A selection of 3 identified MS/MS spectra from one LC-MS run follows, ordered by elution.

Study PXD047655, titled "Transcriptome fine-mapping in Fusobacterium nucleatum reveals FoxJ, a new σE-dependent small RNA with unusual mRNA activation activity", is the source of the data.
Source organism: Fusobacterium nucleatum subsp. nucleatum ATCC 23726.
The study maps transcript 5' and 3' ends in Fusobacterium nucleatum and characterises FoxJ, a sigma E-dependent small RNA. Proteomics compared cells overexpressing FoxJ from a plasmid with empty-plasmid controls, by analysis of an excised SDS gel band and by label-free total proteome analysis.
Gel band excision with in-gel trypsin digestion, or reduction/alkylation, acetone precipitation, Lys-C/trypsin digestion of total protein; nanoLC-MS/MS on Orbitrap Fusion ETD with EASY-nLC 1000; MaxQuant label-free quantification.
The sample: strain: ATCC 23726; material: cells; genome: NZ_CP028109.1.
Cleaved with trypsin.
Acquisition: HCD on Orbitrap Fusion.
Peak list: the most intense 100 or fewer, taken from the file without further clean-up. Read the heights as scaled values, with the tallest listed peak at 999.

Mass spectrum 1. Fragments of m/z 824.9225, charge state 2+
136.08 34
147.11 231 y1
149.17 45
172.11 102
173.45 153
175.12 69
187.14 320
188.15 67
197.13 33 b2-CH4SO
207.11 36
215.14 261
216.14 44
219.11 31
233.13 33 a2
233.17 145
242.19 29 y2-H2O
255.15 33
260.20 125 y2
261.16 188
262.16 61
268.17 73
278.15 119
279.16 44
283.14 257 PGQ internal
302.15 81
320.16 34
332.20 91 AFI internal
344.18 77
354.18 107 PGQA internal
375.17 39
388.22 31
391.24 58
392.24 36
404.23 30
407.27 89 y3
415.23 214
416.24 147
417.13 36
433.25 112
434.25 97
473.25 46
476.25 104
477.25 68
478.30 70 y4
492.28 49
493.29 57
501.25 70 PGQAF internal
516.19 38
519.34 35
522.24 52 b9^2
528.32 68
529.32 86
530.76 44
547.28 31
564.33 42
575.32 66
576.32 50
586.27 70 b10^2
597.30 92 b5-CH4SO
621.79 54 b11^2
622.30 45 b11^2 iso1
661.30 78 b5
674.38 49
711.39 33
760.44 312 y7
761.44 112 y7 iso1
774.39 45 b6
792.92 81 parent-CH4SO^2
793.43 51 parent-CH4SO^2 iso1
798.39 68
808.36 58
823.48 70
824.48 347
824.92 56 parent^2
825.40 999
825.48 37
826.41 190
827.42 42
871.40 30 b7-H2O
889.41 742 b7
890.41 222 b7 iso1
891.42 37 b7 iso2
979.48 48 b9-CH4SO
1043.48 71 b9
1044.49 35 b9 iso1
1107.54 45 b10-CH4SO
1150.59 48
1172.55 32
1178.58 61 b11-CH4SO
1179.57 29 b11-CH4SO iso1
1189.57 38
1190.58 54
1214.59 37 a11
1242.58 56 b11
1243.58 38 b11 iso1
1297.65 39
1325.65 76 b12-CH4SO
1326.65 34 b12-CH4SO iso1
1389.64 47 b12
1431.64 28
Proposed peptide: M[Oxidation]IREDIDPGQAFIK - 99%
Bonds covered: 8 of 13; Protein match: Glutaconate CoA-transferase subunit B (gctB, D5RC24); Organism: Fusobacterium nucleatum; Precursor neutral mass: 1647.830 Da
Apparently also in the isolation window: TIEIDGEDVVVSQGGK, charge 2, m/z 823.42; its peaks: 215.14 = b2, 344.18 = b3, 476.25 = y5, 575.32 = y6, 674.38 = y7, 1189.57 = y12

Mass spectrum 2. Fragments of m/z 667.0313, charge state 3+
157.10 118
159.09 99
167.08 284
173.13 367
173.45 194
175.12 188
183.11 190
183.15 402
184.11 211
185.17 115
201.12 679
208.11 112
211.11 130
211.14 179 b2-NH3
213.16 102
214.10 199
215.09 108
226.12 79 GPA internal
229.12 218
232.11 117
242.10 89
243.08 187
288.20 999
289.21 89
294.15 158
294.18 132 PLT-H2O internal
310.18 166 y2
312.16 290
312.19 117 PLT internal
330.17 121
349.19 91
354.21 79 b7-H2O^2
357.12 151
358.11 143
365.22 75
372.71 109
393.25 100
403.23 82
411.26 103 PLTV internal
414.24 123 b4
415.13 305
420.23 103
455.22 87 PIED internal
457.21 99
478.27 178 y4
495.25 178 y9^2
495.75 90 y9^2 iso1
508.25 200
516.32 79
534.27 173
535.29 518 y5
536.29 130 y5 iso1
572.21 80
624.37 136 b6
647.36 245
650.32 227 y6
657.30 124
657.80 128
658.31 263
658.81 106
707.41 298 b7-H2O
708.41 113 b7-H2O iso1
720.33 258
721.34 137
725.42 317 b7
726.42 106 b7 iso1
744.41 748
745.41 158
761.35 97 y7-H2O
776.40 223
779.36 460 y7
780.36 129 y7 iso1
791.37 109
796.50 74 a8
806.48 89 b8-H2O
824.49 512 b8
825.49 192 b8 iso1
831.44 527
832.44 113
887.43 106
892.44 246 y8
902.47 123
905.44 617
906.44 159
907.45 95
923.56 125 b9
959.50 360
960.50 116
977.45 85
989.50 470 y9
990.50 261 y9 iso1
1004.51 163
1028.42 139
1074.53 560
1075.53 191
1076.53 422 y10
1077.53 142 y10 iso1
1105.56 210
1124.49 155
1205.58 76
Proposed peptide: KVGEPLTVVSPIEDGPAYK - 99%
Bonds covered: 12 of 18; Protein match: Peptidase, S41 family (ctpA, D5RD53); Organism: Fusobacterium nucleatum; Precursor neutral mass: 1998.072 Da
Apparently also in the isolation window: QMDGASPMLDLR, charge 2, m/z 667.32; its peaks: 175.12 = y1, 288.20 = y2, 403.23 = y3, 516.32 = y4, 647.36 = y5, 744.41 = y6, 831.44 = y7, 902.47 = y8, 959.50 = y9, 1074.53 = y10, 1205.58 = y11

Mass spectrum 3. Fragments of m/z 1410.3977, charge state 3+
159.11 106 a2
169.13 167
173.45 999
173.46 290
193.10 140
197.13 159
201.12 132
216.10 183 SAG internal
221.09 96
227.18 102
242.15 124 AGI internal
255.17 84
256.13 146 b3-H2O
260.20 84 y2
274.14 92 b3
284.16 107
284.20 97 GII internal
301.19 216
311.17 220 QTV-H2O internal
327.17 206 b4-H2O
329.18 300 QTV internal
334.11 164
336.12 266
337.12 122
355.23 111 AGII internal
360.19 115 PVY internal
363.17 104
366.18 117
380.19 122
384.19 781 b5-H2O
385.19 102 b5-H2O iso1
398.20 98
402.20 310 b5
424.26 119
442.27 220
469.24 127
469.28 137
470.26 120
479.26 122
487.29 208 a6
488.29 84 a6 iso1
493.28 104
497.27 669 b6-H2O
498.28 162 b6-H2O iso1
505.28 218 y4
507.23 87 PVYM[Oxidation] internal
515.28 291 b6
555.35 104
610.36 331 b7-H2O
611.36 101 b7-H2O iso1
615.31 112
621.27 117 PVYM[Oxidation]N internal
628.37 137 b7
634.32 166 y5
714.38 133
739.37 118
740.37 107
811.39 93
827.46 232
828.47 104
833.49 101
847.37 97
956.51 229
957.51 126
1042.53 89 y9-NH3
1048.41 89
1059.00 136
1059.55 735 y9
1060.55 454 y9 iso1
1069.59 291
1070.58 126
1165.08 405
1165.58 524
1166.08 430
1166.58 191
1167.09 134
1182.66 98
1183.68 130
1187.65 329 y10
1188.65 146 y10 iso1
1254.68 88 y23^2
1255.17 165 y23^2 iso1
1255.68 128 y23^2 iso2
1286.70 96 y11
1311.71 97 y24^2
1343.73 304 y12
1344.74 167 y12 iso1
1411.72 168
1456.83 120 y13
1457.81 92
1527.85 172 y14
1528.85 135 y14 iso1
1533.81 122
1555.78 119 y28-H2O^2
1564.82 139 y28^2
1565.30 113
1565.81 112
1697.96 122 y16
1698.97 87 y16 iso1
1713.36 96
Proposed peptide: SVSAGIILSGSEPVYM[Oxidation]NPEIDENLGIALGVKPQTVENMLK - 90%
Bonds covered: 17 of 39; Protein match: arginase (cad, D5RE99); Organism: Fusobacterium nucleatum; Precursor neutral mass: 4228.171 Da